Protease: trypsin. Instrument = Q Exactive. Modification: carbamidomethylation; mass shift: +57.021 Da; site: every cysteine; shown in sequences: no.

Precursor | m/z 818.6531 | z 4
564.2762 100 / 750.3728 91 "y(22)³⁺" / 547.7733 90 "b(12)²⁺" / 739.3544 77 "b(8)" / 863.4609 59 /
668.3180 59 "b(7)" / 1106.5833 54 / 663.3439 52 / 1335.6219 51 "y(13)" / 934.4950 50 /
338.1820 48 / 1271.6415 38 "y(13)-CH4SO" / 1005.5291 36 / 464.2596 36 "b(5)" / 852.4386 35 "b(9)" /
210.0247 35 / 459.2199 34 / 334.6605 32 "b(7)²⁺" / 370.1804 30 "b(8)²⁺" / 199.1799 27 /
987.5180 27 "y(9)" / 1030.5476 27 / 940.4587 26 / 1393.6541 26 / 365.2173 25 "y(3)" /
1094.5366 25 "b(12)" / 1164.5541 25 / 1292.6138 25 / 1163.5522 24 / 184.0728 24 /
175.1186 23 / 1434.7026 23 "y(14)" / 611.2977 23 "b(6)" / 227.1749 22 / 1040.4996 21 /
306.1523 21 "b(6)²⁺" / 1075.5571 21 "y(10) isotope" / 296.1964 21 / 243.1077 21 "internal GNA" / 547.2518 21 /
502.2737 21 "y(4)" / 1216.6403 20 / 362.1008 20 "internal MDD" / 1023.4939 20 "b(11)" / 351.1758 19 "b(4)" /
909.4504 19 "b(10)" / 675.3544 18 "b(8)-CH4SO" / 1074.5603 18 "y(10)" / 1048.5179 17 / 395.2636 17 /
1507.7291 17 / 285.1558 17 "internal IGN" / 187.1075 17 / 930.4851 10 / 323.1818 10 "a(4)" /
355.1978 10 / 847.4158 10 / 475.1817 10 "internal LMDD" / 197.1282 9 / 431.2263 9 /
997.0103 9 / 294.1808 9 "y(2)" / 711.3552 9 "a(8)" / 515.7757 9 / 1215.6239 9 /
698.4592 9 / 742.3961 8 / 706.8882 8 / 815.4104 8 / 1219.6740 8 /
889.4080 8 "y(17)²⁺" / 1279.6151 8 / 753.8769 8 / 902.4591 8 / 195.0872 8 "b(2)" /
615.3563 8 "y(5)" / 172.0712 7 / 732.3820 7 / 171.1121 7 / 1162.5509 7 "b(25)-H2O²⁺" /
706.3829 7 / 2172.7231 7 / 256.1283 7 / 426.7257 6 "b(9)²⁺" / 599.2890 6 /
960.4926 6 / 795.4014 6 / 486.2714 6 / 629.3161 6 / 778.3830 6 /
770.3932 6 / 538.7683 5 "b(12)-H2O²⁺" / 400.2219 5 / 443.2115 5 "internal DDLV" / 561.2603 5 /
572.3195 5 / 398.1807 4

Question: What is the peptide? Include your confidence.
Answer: HGGVIM[Oxidation]GAIGNAVGLMDDLVGGM[Oxidation]SGLSDLHAFK (very strong)